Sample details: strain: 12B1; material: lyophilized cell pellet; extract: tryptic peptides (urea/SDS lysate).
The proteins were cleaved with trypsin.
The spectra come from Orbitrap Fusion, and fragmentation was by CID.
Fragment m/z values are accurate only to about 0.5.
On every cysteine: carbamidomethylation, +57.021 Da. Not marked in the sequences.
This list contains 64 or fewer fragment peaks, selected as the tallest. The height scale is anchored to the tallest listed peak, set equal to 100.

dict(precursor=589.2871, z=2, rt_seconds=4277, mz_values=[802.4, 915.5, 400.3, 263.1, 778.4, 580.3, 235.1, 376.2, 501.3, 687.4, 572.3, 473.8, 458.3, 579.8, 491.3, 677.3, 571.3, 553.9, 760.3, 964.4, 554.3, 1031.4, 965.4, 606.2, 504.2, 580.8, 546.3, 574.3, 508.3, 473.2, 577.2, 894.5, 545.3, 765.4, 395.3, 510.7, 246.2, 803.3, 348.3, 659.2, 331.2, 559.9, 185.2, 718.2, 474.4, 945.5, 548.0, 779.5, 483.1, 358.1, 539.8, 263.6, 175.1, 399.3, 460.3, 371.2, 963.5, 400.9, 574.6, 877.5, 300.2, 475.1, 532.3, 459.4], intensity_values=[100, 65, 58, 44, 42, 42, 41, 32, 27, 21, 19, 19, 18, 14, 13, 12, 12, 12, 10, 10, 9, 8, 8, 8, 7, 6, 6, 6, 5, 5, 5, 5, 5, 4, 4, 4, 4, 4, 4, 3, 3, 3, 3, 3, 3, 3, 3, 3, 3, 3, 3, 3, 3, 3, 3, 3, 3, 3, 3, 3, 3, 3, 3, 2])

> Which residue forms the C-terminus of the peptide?
Lysine (K)

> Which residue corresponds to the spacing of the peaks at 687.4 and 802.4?
The spacing comes out at 115.0. That corresponds to aspartate (D), residue mass 115.0.

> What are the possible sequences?
DFIDDATPGVK
Assignment confidence: secure, 99%
Other candidates: n/a

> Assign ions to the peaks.
246.2  y_2 +VK
400.3  y_4 +PG
501.3  y_5 +T
572.3  y_6 +A
687.4  y_7 +D
802.4  y_8 +D
915.5  y_9 +I
458.3  y_9++
263.1  b_2 +DF
376.2  b_3 +I
491.3  b_4 +D
606.2  b_5 +D
677.3  b_6 +A
778.4  b_7 +T
1031.4  b_10 +PGV
554.3  y_6-H2O
358.1  b_3-H2O
473.2  b_4-H2O
659.2  b_6-H2O
760.3  b_7-H2O
235.1  a_2
348.3  a_3
580.3  precursor-H2O++
779.5  b_7 isotope
803.3  y_8 isotope

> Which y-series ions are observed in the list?
y2, y4, y5, y6, y7, y8 and y9.

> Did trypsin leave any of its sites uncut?
No missed sites.

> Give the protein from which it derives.
FAS1 domain-containing protein (AB1Y20_020561, A0AB34JXS5), residues 189 to 199.

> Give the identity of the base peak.
That's y_8 at m/z 802.4, in other words the last 8 residues (DDATPGVK), charge 1+.